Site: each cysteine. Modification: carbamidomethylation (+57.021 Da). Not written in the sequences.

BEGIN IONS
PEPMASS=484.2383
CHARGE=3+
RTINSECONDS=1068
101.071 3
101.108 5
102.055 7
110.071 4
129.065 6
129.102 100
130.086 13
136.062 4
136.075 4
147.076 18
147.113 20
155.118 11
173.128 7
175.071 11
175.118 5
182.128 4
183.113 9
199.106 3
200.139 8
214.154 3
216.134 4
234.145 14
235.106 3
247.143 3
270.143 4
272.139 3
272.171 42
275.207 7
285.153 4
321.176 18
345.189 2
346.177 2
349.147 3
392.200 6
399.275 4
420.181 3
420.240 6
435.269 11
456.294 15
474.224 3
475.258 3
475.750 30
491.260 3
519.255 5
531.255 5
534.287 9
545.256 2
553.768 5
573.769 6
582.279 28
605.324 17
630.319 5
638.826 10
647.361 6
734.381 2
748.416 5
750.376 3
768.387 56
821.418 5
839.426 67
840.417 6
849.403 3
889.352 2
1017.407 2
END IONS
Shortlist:
- SSLGNDETDKEKK | 99%
Modified residues: none
Elemental formula: C58H99N17O26
Precursor mass error: -1.1 ppm
Backbone bonds with an ion: 6 of 12
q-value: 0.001
Source protein: Protein cordon-bleu (Cobl, Q5NBX1)
Location: 234-246
Taxon: Mus musculus
Measured neutral mass: 1449.693 Da
Residues the ladder does not order: N5-E7, T8-E11
Peak labels:
* 101.11 = immonium K
* 102.06 = immonium E
* 129.10 = y1-H2O
* 130.09 = y1-NH3
* 147.08 = a2
* 147.11 = y1
* 175.07 = b2
* 270.14 = b3-H2O
* 275.21 = y2
* 285.15 = int(LGN)
* 545.26 = y9-NH3 2+
* 553.77 = y9 2+
* 573.77 = y10-NH3 2+
* 582.28 = y10 2+
* 638.83 = y11 2+
* 748.42 = y6
Likely interfering peptide: KAYANVSSK [z=2] - b2 200.14, y2 234.15, y3 321.18, y5 534.29, y6 605.32, b7 734.38, y7 768.39, b8 821.42, y8 839.43

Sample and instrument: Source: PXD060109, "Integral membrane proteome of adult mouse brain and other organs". Material from Mus musculus was analysed. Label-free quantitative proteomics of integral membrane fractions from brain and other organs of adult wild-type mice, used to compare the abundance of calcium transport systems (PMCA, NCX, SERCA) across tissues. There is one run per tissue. Sample conditions: genotype: wild type; material: skeletal muscle; extract: integral membrane fraction (carbonate-extracted); time: adult. For digestion, trypsin was used.